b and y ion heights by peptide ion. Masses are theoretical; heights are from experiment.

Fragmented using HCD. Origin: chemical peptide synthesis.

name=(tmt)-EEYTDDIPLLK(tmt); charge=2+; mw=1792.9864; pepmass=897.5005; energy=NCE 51
MZ | I(rel) | annotation
---: | ---: | ---:
359.213 | 100 | b1
376.276 | 52 | y1
488.255 | 91 | b2
489.360 | 25 | y2
602.444 | 6 | y3
651.319 | 22 | b3
699.497 | 12 | y4
752.366 | 7 | b4
867.393 | 23 | b5
982.420 | 39 | b6

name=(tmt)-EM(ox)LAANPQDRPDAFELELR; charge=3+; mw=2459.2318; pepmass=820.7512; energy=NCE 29
MZ | I(rel) | annotation
---: | ---: | ---:
175.119 | 40 | y1
288.203 | 100 | y2
359.213 | 24 | b1
417.246 | 4 | y3
506.248 | 4 | b2
530.330 | 24 | y4
545.282 | 4 | y9^2
619.332 | 8 | b3
623.333 | 64 | y10^2
686.348 | 8 | b10^2
690.369 | 8 | b4
761.406 | 20 | b5
792.388 | 36 | b12^2
793.402 | 32 | y13^2
806.441 | 8 | y6
875.449 | 20 | b6
877.478 | 60 | y7
885.942 | 12 | y15^2
901.441 | 4 | b14^2
921.461 | 20 | y16^2
965.962 | 20 | b15^2
978.003 | 16 | y17^2
1022.504 | 8 | b16^2
1051.520 | 4 | y18^2
1087.025 | 52 | b17^2
1089.557 | 36 | y9
1143.567 | 8 | b18^2
1215.588 | 8 | b9
1245.659 | 4 | y10

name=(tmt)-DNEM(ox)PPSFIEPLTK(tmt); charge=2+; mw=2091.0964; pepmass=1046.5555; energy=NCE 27
MZ | I(rel) | annotation
---: | ---: | ---:
345.197 | 21 | b1
376.276 | 35 | y1
459.240 | 9 | b2
477.323 | 23 | y2
588.283 | 50 | b3
590.407 | 1 | y3
679.400 | 25 | y10^2
687.460 | 100 | y4
735.318 | 90 | b4
816.503 | 23 | y5
832.371 | 7 | b5
929.587 | 10 | y6
1016.456 | 3 | b7
1076.655 | 5 | y7
1260.740 | 6 | y9
1276.608 | 6 | b9
1357.793 | 35 | y10
1405.651 | 14 | b10
1504.828 | 3 | y11

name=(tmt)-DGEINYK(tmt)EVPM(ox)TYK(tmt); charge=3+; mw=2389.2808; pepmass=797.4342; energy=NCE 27
MZ | I(rel) | annotation
---: | ---: | ---:
345.197 | 9 | b1
376.276 | 9 | y1
442.741 | 13 | y5^2
531.261 | 4 | b3
539.339 | 4 | y2
639.858 | 13 | b7^2
640.387 | 9 | y3
704.380 | 43 | b8^2
753.914 | 100 | b9^2
884.475 | 17 | y5

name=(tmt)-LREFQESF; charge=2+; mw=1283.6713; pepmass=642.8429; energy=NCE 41
MZ | I(rel) | annotation
---: | ---: | ---:
166.086 | 100 | y1
253.118 | 33 | y2
343.254 | 27 | b1
388.237 | 13 | b4^2
452.266 | 40 | b5^2
499.355 | 15 | b2
516.787 | 33 | b6^2
560.303 | 11 | b7^2
628.398 | 11 | b3
775.466 | 38 | b4
903.525 | 22 | b5
942.432 | 5 | y7
1032.568 | 9 | b6

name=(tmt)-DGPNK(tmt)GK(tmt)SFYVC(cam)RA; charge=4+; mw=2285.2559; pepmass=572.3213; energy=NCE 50
MZ | I(rel) | annotation
---: | ---: | ---:
246.156 | 13 | y2
345.197 | 100 | b1
402.219 | 45 | b2
406.187 | 10 | y3
462.289 | 6 | b7^3
485.790 | 5 | b5^2
491.299 | 9 | b8^3
499.271 | 3 | b3
505.255 | 8 | y4
514.300 | 4 | b6^2
540.322 | 6 | b9^3
594.677 | 4 | b10^3
613.314 | 12 | b4
630.342 | 14 | y8^2
658.853 | 3 | y9^2
668.318 | 8 | y5
815.387 | 5 | y6
902.419 | 7 | y7

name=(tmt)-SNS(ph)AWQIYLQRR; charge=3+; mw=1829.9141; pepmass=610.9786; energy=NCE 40
MZ | I(rel) | annotation
---: | ---: | ---:
166.114 | 2 | y2^2
175.119 | 100 | y1
286.685 | 6 | y4^2
317.202 | 17 | b1
331.220 | 4 | y2
368.217 | 12 | y5^2
424.759 | 11 | y6^2
431.245 | 22 | b2
459.279 | 10 | y3
488.788 | 15 | y7^2
581.828 | 11 | y8^2
617.346 | 15 | y9^2
669.281 | 3 | b4
735.426 | 18 | y5
848.510 | 11 | y6
855.360 | 5 | b5
976.569 | 5 | y7
983.419 | 3 | b6